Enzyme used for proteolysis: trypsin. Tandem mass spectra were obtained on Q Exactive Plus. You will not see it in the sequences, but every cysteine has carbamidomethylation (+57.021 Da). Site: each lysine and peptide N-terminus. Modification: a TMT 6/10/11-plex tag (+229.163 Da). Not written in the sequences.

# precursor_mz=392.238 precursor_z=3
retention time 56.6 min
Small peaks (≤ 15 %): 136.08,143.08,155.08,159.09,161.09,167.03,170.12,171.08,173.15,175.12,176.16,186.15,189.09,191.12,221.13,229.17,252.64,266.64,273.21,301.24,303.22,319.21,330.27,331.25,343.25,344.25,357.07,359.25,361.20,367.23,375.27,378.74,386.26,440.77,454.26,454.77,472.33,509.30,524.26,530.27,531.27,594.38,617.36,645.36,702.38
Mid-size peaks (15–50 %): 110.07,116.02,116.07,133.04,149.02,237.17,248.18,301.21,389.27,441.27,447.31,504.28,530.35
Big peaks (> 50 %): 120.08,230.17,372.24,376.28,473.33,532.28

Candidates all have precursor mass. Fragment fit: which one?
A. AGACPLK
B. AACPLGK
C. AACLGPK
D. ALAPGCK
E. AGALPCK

C, that is, AACLGPK. Compare the matched b and y ions: 2 for A, 4 for B, 9 for C, 2 for D and 2 for E.

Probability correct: 0.99
Fragment matches:
376.28,y1
473.33,y2
237.17,y2++
530.35,y3
301.21,b1
372.24,b2
532.28,b3
645.36,b4
702.38,b5
359.25,y1-NH3
273.21,a1
344.25,a2
504.28,a3
617.36,a4
155.08,internal GP
133.04,C(cam) immonium
230.17,intact tag